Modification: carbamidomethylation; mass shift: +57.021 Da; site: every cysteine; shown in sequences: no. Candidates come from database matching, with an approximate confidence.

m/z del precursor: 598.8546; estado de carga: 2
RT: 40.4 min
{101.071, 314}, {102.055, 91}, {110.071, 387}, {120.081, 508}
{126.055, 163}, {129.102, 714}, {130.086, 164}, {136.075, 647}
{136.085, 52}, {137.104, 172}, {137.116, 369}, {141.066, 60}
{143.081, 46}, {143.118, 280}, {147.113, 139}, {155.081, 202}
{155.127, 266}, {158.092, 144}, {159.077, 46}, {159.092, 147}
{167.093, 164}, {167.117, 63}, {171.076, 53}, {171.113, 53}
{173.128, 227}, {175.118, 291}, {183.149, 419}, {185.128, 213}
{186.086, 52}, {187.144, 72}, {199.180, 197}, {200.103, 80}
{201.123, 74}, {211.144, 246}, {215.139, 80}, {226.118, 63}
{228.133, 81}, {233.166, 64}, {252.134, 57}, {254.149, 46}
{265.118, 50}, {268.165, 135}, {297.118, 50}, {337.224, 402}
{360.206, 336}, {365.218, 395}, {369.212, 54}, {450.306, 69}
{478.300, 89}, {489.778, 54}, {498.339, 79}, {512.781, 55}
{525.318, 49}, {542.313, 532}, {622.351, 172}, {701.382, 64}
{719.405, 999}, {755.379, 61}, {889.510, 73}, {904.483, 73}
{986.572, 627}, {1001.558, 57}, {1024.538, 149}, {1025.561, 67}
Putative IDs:
1. IPPGIPPGVPSR(+10), 99%
Mods: a heavy SILAC label on R12; Chemical formula: C49[13C]6H91N11[15N]4O14; Monoisotopic mass: 1195.6953 Da; Mass error: -0.5 ppm; Bond coverage: 8 of 11; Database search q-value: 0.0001; Protein: Dynamin-2 (DNM2, P50570); Location: 838-849; Order not shown by the fragments: P7-V9, P10-S11
Fragment ions:
y1 185.13
y3 369.21
y6 622.35
y7 719.41
y7²⁺ 360.21
y9 889.51
y10 986.57
y11²⁺ 542.31
b2 211.14
b4 365.22
b5 478.30
y1-H2O 167.12
y2-H2O 254.15
a2 183.15
a4 337.22
a5 450.31
internal PPG 252.13
internal PGI 268.17

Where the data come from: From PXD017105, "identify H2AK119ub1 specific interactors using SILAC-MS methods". The sample was sourced from Homo sapiens. SILAC-labelled 293T nuclear extract; pull-down with biotinylated H2A or H2AK119ub1 mononucleosomes on streptavidin beads; light and heavy eluates combined, in-gel digested; nano-LC-MS/MS on Easy nLC 1000 with Q Exactive. Sample details: strain: HEK293T; material: nuclear extract pull-down; extract: mononucleosome pull-down, in-gel digest; bait: H2AK119ub1 mononucleosome and unmodified H2A mononucleosome mixed. The digesting enzyme was trypsin. The spectra come from Q Exactive, and fragmentation was by HCD.